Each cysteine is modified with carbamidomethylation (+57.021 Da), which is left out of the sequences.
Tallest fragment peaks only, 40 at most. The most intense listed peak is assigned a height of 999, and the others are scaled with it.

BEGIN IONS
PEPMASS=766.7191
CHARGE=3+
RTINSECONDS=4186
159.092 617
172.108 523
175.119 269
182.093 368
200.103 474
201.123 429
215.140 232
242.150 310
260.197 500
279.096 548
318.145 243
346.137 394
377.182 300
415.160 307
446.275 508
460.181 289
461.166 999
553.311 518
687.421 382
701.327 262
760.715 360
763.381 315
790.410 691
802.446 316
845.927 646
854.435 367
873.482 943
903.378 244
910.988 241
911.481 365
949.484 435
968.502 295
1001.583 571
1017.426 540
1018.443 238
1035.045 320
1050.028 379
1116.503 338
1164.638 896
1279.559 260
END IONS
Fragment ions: {"260.197": "y2+ +LK", "446.275": "y3+ +W", "687.421": "y5+ +LQ", "802.446": "y6+ +D", "873.482": "y7+ +A", "1001.583": "y8+ +K", "1164.638": "y9+ +Y", "790.410": "y13++", "854.435": "y14++ +Q", "910.988": "y15++ +L", "968.502": "y16++ +D", "1050.028": "y17++ +Y", "200.103": "b2+ +QA", "845.927": "y14-NH3++", "182.093": "b2-H2O+", "346.137": "b3-NH3+", "460.181": "b4-H2O+", "461.166": "b4-NH3+", "701.327": "b6-H2O+", "903.378": "b8-H2O+", "1017.426": "b9-H2O+", "1116.503": "b10-H2O+", "1279.559": "b11-H2O+", "172.108": "a2+", "760.715": "precursor-H2O+++", "242.150": "internal-LQ", "279.096": "internal-YD", "377.182": "internal-NVY", "159.092": "immonium W", "911.481": "y15++ M+1"}
First choice: QAYDLQSDNVYKADLQWLK (99%)
Modifications: none | Mass error: +1.2 ppm | Explained intensity: 81% | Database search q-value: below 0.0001 | Source protein: Nebulin (Neb, A0A571BF58) | Location: 2640-2658 | Order taken from the database: Q1-A2, S7-V10, L15-Q16, L18-K19

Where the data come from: The sample was sourced from Mus musculus. Peptides were produced with trypsin as the protease. MS instrument: Q Exactive HF | fragmentation: HCD.